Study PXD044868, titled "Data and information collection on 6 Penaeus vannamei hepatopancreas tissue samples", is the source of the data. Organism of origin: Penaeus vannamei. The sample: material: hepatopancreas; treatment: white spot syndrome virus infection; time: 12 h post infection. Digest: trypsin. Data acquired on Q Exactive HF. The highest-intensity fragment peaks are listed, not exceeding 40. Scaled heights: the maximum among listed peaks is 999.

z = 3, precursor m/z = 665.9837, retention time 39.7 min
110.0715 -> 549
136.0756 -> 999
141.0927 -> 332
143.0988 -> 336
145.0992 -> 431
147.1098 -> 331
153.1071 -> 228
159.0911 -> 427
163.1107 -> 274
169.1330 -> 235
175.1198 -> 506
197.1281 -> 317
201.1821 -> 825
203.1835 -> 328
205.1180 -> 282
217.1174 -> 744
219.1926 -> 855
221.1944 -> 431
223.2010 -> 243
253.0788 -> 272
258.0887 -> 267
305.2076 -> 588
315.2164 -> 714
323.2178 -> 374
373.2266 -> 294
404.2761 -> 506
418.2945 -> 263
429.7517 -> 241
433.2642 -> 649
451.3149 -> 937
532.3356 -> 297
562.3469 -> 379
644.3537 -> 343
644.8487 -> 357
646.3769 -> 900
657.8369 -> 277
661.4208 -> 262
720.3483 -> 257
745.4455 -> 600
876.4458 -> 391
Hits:
1) [iTRAQ8plex]-QVNVPVMTNNDC[Carbamidomethyl]DSV (highly likely, 85%)
PTMs: an iTRAQ 8-plex tag on the N-terminus and carbamidomethylation on C12
Chemical formula: C74[13C]7H134N23[15N]O30S2
Calculated mass: 1994.9344 Da
Explained intensity: 19%
Backbone bonds with an ion: 5 of 14
Observed mass: 1994.929 Da
Specificity: one end was not made by the enzyme
Order not shown by the fragments: P5-D13, S14-V15
Annotated peaks: [(646.3769, "b3"), (433.2642, "b1"), (745.4455, "b4"), (305.2076, "tag ion"), (532.3356, "b2"), (205.1180, "y2")]